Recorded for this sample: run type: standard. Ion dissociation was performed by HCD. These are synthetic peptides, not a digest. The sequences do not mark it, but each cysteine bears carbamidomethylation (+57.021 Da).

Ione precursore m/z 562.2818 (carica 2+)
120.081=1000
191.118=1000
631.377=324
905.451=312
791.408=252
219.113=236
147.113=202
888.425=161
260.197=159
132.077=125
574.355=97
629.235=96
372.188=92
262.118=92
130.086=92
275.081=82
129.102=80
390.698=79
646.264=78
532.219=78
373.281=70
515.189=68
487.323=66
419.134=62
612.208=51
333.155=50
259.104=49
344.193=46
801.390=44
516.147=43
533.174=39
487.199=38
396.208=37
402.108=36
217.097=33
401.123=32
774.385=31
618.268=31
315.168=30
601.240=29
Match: AFNCGSNLLK
Reliability: confident, 99%
Modified residues: only the fixed ones
Molecular formula: C48H78N14O15S
Share of listed intensity explained: 83%
Cleavages seen: 8 of 9
Neutral mass: 1122.549 Da
Order not fixed by the main ion series: A1-F2
Peak assignments: 120.081 = imm(F), 129.102 = y1-18, 130.086 = y1-17, 147.113 = y1, 191.118 = a2, 219.113 = b2, 259.104 = internal GSN, 260.197 = y2, 262.118 = internal FN, 275.081 = internal NC, 315.168 = internal SNL, 333.155 = b3, 372.188 = internal GSNL, 373.281 = y3, 396.208 = y7^2, 419.134 = internal NCGS, 487.323 = y4, 574.355 = y5, 631.377 = y6, 774.385 = y7-17, 791.408 = y7, 888.425 = y8-17, 905.451 = y8